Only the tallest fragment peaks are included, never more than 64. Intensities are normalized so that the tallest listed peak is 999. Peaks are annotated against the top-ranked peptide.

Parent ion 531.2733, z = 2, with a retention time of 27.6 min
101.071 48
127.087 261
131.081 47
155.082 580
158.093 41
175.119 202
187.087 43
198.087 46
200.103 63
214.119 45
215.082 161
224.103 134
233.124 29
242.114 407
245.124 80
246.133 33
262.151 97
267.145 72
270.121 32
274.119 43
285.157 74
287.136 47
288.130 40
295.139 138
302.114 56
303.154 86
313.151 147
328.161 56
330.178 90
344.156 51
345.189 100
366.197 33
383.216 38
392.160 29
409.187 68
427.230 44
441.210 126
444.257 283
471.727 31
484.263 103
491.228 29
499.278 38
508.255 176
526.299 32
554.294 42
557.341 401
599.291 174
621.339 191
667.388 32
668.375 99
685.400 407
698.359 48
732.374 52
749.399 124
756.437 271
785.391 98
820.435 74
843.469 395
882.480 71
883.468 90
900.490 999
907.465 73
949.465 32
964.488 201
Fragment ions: y1 +R (175.119); y2 +S (262.151); y3 +M[+15.9949] (409.187); y4 +V (508.255); y5 +I (621.339); y6 +Q (749.399); y7 +A (820.435); y8 +S (907.465); y9 +G (964.488); b2 +PG (155.082); b3 +S (242.114); b4 +A (313.151); b5 +Q (441.210); b6 +I (554.294); y1-NH3 (158.093); y2-NH3 (245.124); y3-CH4SO (345.189); y3-NH3 (392.160); y4-CH4SO (444.257); y4-NH3 (491.228); y5-CH4SO (557.341); y6-CH4SO (685.400); y6-NH3 (732.374); y6-H2O++ (366.197); y7-CH4SO (756.437); y8-CH4SO (843.469); y9-CH4SO (900.490); b3-H2O (224.103); b4-H2O (295.139); a2 (127.087); a3 (214.119); a4 (285.157); a6 (526.299); p-CH4SO++ (499.278); int AQ (200.103); int SAQ (287.136); int GSAQ (344.156); immonium Q (101.071)
Top hit: PGSAQIVM[+15.9949]SR
Confidence: almost certain, 99%
PTMs: oxidation on M8
Calculated monoisotopic mass: 1060.5335 Da
Backbone bonds with an ion: 9 of 9
Organism: Haloferax volcanii
Residues whose order the peaks leave open: none

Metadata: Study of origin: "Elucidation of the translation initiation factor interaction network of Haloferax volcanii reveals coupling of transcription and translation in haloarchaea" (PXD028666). The analysed material came from Haloferax volcanii. The sample: material: cytoplasmic extract, nickel affinity eluate; extract: His6-tag co-affinity isolation, tryptic digest. For digestion, trypsin was used. Instrument used: LTQ Orbitrap Velos. Fragmentation used: HCD.